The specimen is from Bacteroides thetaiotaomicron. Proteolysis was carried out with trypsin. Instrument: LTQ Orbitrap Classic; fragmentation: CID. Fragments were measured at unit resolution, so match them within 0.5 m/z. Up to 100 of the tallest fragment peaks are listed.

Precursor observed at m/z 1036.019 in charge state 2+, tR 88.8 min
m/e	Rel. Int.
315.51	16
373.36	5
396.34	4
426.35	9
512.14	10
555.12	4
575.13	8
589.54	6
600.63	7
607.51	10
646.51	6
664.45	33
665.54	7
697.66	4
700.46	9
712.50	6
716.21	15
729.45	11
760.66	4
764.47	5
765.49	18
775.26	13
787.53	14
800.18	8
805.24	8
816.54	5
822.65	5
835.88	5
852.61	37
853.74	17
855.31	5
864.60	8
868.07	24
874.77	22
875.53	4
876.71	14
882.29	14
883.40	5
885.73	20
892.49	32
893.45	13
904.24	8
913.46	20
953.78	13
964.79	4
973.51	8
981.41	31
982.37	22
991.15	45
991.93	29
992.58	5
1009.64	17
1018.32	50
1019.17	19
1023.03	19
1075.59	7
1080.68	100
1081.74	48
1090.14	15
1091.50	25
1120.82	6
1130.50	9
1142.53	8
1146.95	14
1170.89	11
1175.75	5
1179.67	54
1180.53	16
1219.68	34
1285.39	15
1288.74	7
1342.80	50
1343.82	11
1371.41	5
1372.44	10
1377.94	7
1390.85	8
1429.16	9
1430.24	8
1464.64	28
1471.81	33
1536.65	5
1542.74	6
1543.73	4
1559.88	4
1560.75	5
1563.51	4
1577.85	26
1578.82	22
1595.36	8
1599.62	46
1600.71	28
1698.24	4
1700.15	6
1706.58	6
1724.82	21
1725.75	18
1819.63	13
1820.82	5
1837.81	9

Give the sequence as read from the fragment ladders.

At charge 2+, a precursor m/z of 1036.019 gives a neutral mass of 2070.023 Da.

y series (read from the C-terminus; start 19.018, water plus a proton):
y? 607.51: +588.49 = residues not identified by this step
y? 664.45: +56.94 = G
y? 765.49: +101.04 = T
y? 852.61: +87.12 = S
y? 981.41: +128.80 = E
y? 1080.68: +99.27 = V
y? 1179.67: +98.99 = V
y? 1342.80: +163.13 = Y
y? 1471.81: +129.01 = E
y? 1542.74: +70.93 = A
y? 1599.62: +56.88 = G
The whole peptide (MH+) lies 471.41 above the last y ion, matching residues not identified by this step

b ladder as read from the N-terminus, with a proton (1.007) as the base:
b? 373.36: +372.35 = possibly W + W
b? 729.45: +356.09 = residues not identified by this step
b? 892.49: +163.04 = Y
b? 1219.68: +327.19 = residues not identified by this step
b? 1464.64: +244.96 = a gap (could be M + N, in either order)
b? 1577.85: +113.21 = L/I
b? 1724.82: +146.97 = F
b? 1837.81: +112.99 = L/I
Remainder from the last b ion to MH+ minus water: 215.21 = a gap (could be K/Q + S, or N + T, in either order)

b 373.36 plus y 1599.62 differs from the neutral mass plus two protons by 99.06 = V

The steps fix {372.35}VGAEYVVESTGLFL{215.21}, where a mass stands for residues that they leave open. Read L as L or I.

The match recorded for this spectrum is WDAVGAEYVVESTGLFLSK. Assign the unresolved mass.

The gap of 372.35 is WDA, calculated 372.143.
The gap of 215.21 is SK, calculated 215.127.
Whole peptide: calculated 2070.031 Da, measured 2070.023.

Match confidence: almost certain, 99%
Assigned peaks:
- 607.51: y5
- 664.45: y6
- 765.49: y7
- 852.61: y8
- 981.41: y9
- 1080.68: y10
- 1179.67: y11
- 1342.80: y12
- 1471.81: y13
- 1542.74: y14
- 1599.62: y15
- 885.73: y17²⁺
- 373.36: b3
- 729.45: b7
- 892.49: b8
- 1219.68: b11
- 1464.64: b14
- 1577.85: b15
- 1724.82: b16
- 1837.81: b17
- 589.54: y5-H2O
- 646.51: y6-H2O
- 876.71: y17-H2O²⁺
- 973.51: b9-H2O
- 1288.74: b12-H2O
- 1559.88: b15-H2O
- 864.60: a8
- 665.54: y6 isotope
- 853.74: y8 isotope
- 893.45: b8 isotope
- 982.37: y9 isotope
- 1081.74: y10 isotope
- 1180.53: y11 isotope
- 1343.82: y12 isotope
- 1543.73: y14 isotope
- 1578.82: b15 isotope
- 1600.71: y15 isotope
- 1725.75: b16 isotope